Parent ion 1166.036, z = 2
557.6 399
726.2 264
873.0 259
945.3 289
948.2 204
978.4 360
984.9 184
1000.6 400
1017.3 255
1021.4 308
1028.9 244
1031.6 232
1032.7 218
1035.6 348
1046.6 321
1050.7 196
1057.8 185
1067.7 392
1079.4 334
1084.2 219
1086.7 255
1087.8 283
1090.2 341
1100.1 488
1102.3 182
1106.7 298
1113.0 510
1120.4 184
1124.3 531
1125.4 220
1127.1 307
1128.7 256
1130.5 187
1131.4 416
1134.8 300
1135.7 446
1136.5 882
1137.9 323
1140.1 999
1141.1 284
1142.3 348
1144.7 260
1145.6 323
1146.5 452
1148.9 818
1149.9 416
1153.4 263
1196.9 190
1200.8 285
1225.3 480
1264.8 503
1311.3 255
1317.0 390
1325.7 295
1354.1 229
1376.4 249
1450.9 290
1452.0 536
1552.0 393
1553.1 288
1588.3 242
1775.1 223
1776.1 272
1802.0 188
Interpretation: SSTNYNLTWEDTSQM(+15.99)PATLR
Confidence: 90%
Chemical formula: C98H151N27O37S
Monoisotopic mass: 2330.0485 Da
Matched intensity: 17%
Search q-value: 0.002
Measured neutral mass: 2330.057 Da
Stretches of unproven order: N4-L7, D11-M15, P16-R20
Peak labels:
557.6 399 y5
726.2 264 y12++
873.0 259 ?
945.3 289 ?
948.2 204 ?
978.4 360 ?
984.9 184 ?
1000.6 400 ?
1017.3 255 ?
1021.4 308 ?
1028.9 244 y17++
1031.6 232 ?
1032.7 218 ?
1035.6 348 ?
1046.6 321 ?
1050.7 196 b9-NH3
1057.8 185 ?
1067.7 392 b9
1079.4 334 y18++
1084.2 219 ?
1086.7 255 ?
1087.8 283 ?
1090.2 341 ?
1100.1 488 ?
1102.3 182 ?
1106.7 298 ?
1113.0 510 ?
1120.4 184 ?
1124.3 531 ?
1125.4 220 ?
1127.1 307 ?
1128.7 256 ?
1130.5 187 ?
1131.4 416 ?
1134.8 300 ?
1135.7 446 y10
1136.5 882 ?
1137.9 323 ?
1140.1 999 ?
1141.1 284 ?
1142.3 348 ?
1144.7 260 ?
1145.6 323 ?
1146.5 452 ?
1148.9 818 ?
1149.9 416 ?
1153.4 263 ?
1196.9 190 ?
1200.8 285 ?
1225.3 480 ?
1264.8 503 y11
1311.3 255 ?
1317.0 390 ?
1325.7 295 ?
1354.1 229 ?
1376.4 249 ?
1450.9 290 y12
1452.0 536 ?
1552.0 393 y13
1553.1 288 y13 isotope
1588.3 242 ?
1775.1 223 ?
1776.1 272 ?
1802.0 188 ?

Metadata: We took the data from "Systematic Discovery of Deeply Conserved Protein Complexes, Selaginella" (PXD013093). The biological source of the sample is Selaginella moellendorffii. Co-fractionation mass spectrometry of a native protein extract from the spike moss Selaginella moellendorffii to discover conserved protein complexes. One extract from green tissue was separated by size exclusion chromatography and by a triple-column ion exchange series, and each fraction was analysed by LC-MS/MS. Sample details: run type: fraction series; material: green tissue; extract: native protein extract, size exclusion chromatography; fraction: SEC fraction 12. The proteins had been digested by trypsin. Instrument: Orbitrap Fusion Lumos. Fragment m/z values are accurate only to about 0.5.